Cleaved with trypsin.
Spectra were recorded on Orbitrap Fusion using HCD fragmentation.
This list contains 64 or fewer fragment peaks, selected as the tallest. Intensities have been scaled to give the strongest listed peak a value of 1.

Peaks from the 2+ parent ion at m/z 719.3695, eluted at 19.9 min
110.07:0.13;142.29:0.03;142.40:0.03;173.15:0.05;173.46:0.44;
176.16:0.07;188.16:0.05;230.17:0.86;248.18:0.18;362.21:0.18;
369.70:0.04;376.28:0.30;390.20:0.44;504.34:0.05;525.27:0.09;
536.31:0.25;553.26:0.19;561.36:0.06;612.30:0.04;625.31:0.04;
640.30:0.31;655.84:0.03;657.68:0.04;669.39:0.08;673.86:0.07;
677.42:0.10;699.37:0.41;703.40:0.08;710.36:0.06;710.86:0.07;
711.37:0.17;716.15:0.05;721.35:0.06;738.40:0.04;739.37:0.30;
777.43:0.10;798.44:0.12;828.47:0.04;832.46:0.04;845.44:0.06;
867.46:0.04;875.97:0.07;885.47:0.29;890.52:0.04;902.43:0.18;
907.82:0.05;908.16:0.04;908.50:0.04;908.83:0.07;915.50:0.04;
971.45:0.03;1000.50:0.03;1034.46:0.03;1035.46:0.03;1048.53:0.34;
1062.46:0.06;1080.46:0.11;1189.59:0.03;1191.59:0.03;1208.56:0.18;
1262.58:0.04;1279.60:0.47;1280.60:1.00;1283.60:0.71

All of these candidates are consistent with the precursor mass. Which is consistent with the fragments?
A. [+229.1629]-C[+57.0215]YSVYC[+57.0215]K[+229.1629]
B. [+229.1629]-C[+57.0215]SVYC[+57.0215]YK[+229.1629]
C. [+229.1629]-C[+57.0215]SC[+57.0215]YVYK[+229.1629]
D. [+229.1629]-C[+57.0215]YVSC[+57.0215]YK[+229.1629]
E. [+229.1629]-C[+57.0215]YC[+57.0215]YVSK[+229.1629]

Choose A, [+229.1629]-C[+57.0215]YSVYC[+57.0215]K[+229.1629]. Matched fragment ions of the b and y series: 12 for A, 6 for B, 4 for C, 8 for D and 6 for E.

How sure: 0.99
Fragment annotation:
tag ion	230.17
a1	362.21
y1	376.28
b1	390.20
a2	525.27
y2	536.31
b2	553.26
a3	612.30
b3	640.30
y3	699.37
p-H2O++	710.36
p-NH3++	710.86
a4	711.37
b4-H2O	721.35
b4	739.37
y4	798.44
y5-H2O	867.46
y5	885.47
b5	902.43
a6	1034.46
a6 iso1	1035.46
y6	1048.53
b6	1062.46